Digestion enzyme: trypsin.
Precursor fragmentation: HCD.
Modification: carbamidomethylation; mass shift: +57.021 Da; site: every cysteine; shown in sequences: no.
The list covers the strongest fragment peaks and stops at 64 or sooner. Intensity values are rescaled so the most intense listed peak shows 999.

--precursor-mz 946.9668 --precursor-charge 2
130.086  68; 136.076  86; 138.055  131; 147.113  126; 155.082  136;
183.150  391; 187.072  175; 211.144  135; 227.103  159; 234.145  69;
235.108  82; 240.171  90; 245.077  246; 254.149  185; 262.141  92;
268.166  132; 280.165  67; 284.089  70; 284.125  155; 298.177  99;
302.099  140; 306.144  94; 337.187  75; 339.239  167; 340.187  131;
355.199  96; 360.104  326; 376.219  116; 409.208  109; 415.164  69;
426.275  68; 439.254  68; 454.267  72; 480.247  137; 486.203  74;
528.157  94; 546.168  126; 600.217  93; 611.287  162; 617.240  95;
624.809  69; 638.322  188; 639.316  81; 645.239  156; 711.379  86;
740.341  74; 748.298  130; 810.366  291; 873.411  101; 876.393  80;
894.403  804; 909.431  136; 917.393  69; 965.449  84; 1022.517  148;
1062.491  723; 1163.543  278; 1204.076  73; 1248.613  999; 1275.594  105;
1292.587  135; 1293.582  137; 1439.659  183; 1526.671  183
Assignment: VGPLSFETPAPGEMAFDK
Chance of being right: 90%
Elemental formula: C86H129N19O27S; Intensity explained: 42%; Backbone bonds with an ion: 13 of 17; Order taken from the database: V1-P3, P11-E13
Annotated peaks:
- 130.086: y_1-NH3
- 147.113: y_1
- 254.149: b_3
- 262.141: y_2
- 268.166: internal GPL
- 280.165: internal PLS-H2O
- 284.125: internal PGE
- 298.177: internal PLS
- 355.199: internal GPLS
- 409.208: y_3
- 415.164: internal PGEM
- 426.275: a_5
- 454.267: b_5
- 480.247: y_4
- 486.203: internal PGEMA
- 611.287: y_5
- 876.393: y_8-H2O
- 894.403: y_8
- 965.449: y_9
- 1062.491: y_10
- 1163.543: y_11
- 1292.587: y_12
- 1293.582: y_12 13C
- 1439.659: y_13
- 1526.671: y_14